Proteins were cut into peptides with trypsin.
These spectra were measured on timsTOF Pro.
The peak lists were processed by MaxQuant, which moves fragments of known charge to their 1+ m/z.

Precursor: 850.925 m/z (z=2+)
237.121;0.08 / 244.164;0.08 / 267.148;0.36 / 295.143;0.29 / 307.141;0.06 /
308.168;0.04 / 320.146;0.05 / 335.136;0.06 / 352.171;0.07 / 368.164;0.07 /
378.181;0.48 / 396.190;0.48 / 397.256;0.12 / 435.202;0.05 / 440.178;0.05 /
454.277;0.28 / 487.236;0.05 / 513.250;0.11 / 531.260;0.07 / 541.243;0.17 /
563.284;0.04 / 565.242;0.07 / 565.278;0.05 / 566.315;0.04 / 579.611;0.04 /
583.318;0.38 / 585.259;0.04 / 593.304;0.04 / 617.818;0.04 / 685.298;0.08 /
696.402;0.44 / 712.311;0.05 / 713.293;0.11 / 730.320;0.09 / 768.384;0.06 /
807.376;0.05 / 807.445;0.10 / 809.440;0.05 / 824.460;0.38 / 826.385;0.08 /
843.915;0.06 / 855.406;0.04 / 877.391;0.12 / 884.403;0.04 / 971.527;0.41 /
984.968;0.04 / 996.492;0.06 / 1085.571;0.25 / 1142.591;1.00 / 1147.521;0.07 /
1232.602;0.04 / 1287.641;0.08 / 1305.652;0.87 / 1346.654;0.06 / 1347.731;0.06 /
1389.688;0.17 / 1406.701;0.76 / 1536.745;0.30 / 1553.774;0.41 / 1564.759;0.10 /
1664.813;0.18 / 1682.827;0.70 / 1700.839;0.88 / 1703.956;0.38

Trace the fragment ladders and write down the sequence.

In neutral form, the 2+ precursor at m/z 850.925 has a mass of 1699.835 Da.

The y ladder begins at 19.018 (water plus a proton) and is read from the C-terminus:
y(n) 397.256: +378.238 = unidentified residues
y(n) 454.277: +57.021 = G
y(n) 583.318: +129.041 = E
y(n) 696.402: +113.084 = L/I
y(n) 824.460: +128.058 = Q
y(n) 971.527: +147.067 = F
y(n) 1085.571: +114.044 = N
y(n) 1142.591: +57.020 = G
y(n) 1305.652: +163.061 = Y
y(n) 1406.701: +101.049 = T
y(n) 1553.774: +147.073 = F
Final y -> MH+: 147.07 = F

Start at 1.007 (a proton) and follow the b series from the N-terminus:
b2 295.143: +294.136 = maybe F + F
b3 396.190: +101.047 = T
b(n) 730.320: +334.130 = unidentified residues
b(n) 877.391: +147.071 = F

Result: FFTYGNFQLEG[378.238 Da], incomplete where a mass is shown. L is written for L/I.

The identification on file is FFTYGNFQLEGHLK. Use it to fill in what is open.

The gap of 378.238 is HLK, calculated 378.238.
The whole peptide comes to 1699.836 Da, against 1699.835 measured.

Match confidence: almost certain, 99%
Fragment ions: y10 at 1142.591, precursor at 1700.839, y11 at 1305.652, y12 at 1406.701, b3-H2O at 378.181, b3 at 396.190, y6 at 696.402, y13 at 1553.774, y8 at 971.527, y5 at 583.318, y7 at 824.460, a2 at 267.148, b2 at 295.143, y4 at 454.277, y9 at 1085.571, b4-H2O at 541.243, y12-NH3 at 1389.688, b7 at 877.391, y3 at 397.256, b6-NH3 at 713.293, b6 at 730.320, y11-H2O at 1287.641, y13-H2O++ at 768.384, YGN internal at 335.136, b6-H2O at 712.311, GHL internal at 308.168, y10-NH3++ at 563.284